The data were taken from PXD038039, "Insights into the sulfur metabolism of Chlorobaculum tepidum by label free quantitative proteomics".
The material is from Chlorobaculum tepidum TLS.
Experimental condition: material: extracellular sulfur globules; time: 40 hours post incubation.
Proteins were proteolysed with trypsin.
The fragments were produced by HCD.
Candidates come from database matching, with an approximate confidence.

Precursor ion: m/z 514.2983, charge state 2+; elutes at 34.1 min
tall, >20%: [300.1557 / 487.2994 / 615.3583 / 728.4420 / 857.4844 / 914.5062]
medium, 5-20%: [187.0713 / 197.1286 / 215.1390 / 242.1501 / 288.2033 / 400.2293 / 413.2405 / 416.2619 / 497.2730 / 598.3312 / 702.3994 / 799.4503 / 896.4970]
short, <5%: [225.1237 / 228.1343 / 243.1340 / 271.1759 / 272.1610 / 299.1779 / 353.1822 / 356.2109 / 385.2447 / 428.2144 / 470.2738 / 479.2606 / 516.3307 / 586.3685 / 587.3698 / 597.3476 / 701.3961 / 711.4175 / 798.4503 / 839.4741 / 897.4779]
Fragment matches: 187.0713: internal-GE | 215.1390: internal-EL-CO | 225.1237: internal-EL-H2O | 242.1501: internal-LQ | 243.1340: internal-EL | 271.1759: y2-NH3 | 272.1610: a3 | 288.2033: y2 | 300.1557: b3 | 356.2109: y6-NH3++ | 385.2447: a4 | 413.2405: b4 | 416.2619: y3 | 428.2144: internal-GELQ | 470.2738: y4-NH3 | 487.2994: y4 | 598.3312: y5-NH3 | 615.3583: y5 | 711.4175: y6-NH3 | 728.4420: y6 | 839.4741: y7-H2O | 857.4844: y7 | 896.4970: y8-H2O | 897.4779: y8-NH3 | 914.5062: y8
Suggested sequence: IGELQAQLR, probability 99%
Formula: C44H78N14O14
Calculated mass: 1026.5822 Da
Explained intensity: 84%
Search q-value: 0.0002
Protein match: Exonuclease SbcC (sbcC, Q8KDA7)
Residues: 1005-1013
Order taken from the database: L8-R9